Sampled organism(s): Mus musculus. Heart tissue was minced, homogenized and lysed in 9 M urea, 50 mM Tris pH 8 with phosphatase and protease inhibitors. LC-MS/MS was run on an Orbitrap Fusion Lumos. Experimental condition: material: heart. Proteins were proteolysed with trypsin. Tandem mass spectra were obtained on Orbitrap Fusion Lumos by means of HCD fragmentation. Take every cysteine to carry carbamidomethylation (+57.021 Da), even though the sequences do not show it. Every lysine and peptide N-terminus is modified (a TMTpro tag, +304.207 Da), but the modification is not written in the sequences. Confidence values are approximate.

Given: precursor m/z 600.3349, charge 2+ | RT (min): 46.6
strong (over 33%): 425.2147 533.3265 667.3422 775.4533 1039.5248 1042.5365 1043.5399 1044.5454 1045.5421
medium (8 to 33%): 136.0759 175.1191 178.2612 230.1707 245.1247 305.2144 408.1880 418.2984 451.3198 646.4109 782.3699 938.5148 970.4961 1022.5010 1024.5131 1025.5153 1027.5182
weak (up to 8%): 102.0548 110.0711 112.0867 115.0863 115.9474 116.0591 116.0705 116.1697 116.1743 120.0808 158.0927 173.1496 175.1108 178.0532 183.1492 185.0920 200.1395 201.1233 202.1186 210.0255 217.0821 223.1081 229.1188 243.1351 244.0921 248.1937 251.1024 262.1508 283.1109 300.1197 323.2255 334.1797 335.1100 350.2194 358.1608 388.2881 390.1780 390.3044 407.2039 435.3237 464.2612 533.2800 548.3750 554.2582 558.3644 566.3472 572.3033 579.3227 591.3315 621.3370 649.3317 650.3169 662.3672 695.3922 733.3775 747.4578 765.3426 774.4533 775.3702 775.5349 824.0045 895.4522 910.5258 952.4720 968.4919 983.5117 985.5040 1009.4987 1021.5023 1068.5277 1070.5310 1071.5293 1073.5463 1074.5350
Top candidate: LDLEYSR (prob. 0.99)
Chemical formula: C47[13C]7H87N11[15N]2O17; Theoretical neutral mass: 1198.6518 Da; Matched intensity: 41%; Organism: Mus musculus
Annotation: 175.12 y1 +R, 262.15 y2 +S, 425.21 y3 +Y, 554.26 y4 +E, 667.34 y5 +L, 782.37 y6 +D, 418.30 b1 +L, 533.33 b2 +D, 646.41 b3 +L, 775.45 b4 +E, 938.51 b5 +Y, 158.09 y1-17, 245.12 y2-17, 407.20 y3-18, 408.19 y3-17, 649.33 y5-18, 650.32 y5-17, 765.34 y6-17, 390.30 a1, 747.46 a4, 910.53 a5, 591.33 precursor-18^2, 358.16 internal DLE, 102.05 Imm-E, 112.09 Imm-R-17, 136.08 Imm-Y, 305.21 whole tag